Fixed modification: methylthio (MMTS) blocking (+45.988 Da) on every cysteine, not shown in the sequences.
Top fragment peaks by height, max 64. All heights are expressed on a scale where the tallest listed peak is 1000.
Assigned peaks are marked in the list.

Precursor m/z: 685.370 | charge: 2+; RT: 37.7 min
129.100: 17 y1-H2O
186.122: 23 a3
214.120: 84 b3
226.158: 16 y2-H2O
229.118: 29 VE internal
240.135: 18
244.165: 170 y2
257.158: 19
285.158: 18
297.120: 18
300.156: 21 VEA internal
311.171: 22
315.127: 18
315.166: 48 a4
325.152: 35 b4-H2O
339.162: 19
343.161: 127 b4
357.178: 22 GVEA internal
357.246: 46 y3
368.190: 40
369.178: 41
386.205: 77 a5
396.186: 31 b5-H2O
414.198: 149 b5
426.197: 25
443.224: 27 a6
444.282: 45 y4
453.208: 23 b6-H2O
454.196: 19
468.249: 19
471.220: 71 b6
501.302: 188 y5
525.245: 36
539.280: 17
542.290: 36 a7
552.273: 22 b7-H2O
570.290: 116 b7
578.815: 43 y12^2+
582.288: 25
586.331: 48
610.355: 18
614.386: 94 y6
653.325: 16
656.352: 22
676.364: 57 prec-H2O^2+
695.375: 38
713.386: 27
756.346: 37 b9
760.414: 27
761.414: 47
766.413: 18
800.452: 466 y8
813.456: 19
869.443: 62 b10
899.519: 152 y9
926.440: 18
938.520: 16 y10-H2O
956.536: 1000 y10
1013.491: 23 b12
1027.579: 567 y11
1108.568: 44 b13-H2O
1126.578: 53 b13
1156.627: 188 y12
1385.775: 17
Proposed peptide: GGVEAGVDALGSLPK - almost certain, 99%
Bonds covered: 10 of 14
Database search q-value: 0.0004
Taxon: Trypanosoma brucei
Precursor neutral mass: 1368.725 Da
Order not shown by the fragments: G1-V3, D8-A9, P14-K15

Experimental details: The biological source of the sample is Trypanosoma brucei. YFP-IC1 captured on GFP-Trap beads (BioID2 baits on streptavidin beads); on-bead TCEP reduction, MMTS alkylation, overnight trypsin digestion, desalting; LC-MS/MS on TripleTOF 5600. The sample: genotype: PIH1D1 RNAi knockdown. Proteolysis: trypsin. Instrument | TripleTOF 5600.